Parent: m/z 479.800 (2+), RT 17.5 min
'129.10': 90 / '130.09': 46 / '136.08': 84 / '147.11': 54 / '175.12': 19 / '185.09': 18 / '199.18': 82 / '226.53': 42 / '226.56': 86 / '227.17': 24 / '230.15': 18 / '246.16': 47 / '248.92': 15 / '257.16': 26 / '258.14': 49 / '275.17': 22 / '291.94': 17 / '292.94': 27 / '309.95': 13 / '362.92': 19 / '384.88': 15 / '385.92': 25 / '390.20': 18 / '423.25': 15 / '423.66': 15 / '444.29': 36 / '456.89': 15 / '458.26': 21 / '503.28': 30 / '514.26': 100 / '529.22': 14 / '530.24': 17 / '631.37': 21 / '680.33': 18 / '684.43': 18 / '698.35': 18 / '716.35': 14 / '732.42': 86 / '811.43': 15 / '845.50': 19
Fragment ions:
y1-H2O: 129.10
y1-NH3: 130.09
y1: 147.11
a2: 199.18
b2: 227.17
y2-H2O: 257.16
y2-NH3: 258.14
y2: 275.17
y3: 390.20
y7²⁺: 423.25
int(TKLD): 458.26
y4: 503.28
y5: 631.37
b6: 684.43
y6: 732.42
y7: 845.50
Suggested sequence: ILTKLDQK (confident, 99%)
PTMs: none
Explained intensity: 47%
Bond coverage: 7 of 7
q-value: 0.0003
Neutral mass: 957.585 Da
Residues the ladder does not order: none

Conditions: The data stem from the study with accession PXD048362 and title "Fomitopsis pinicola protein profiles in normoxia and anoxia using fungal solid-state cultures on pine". This sample is of Fomitopsis pinicola origin. Protease used: trypsin. Acquisition was done on Orbitrap Exploris 480.